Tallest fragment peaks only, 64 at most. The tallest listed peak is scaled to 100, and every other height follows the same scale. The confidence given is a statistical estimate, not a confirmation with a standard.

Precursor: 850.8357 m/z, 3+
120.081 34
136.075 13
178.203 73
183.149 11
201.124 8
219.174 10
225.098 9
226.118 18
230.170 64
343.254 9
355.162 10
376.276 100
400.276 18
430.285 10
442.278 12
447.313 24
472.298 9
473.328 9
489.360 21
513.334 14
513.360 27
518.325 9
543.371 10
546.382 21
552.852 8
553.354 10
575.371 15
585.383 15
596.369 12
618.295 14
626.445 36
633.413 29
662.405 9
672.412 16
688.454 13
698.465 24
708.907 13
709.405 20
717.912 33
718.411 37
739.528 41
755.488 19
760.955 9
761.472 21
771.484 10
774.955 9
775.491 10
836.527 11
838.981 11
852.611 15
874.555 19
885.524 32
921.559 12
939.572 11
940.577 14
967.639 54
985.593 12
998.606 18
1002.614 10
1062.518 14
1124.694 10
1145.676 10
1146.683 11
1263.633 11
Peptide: (+229.16)-GLILLIDHSQ(+0.98)DIQLQSGLK(+229.16) 0.90
PTMs: a TMT 6/10/11-plex tag on the N-terminus, deamidation on Q10 and a TMT 6/10/11-plex tag on K19
Chemical formula: C109[13C]8H198N26[15N]2O34
Bond coverage: 15 of 18
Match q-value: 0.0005
Protein's organism: Mus musculus
Observed mass: 2549.485 Da
Residues the ladder does not order: G1-L2, Q10-I12
Peaks accounted for:
m/z 376.276: y1
m/z 230.170: intact tag
m/z 967.639: b7
m/z 739.528: b5
m/z 626.445: b4
m/z 633.413: y4
m/z 513.360: b3
m/z 761.472: y5
m/z 489.360: y2
m/z 546.382: y3
m/z 709.405: b11-18(2+)
m/z 874.555: y6
m/z 400.276: b2
m/z 852.611: b6
m/z 985.593: y7-17
m/z 596.369: b9(2+)
m/z 838.981: b13(2+)
m/z 1002.614: y7
m/z 553.354: b8(2+)+i
m/z 225.098: internal HS
m/z 552.852: b8(2+)

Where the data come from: Species of origin: Mus musculus. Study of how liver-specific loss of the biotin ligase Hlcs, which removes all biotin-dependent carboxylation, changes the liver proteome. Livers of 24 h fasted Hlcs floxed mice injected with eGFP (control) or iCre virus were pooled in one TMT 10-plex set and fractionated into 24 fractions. Recorded for this sample: run type: fraction series; material: liver; genotype: Hlcs floxed; time: 24 h fasted; tmt mix: eGFP-injected control and iCre-injected Hlcs liver knockout; fraction: 12. Protease for the digest: trypsin. Which instrument and fragmentation? Orbitrap Fusion Lumos and HCD.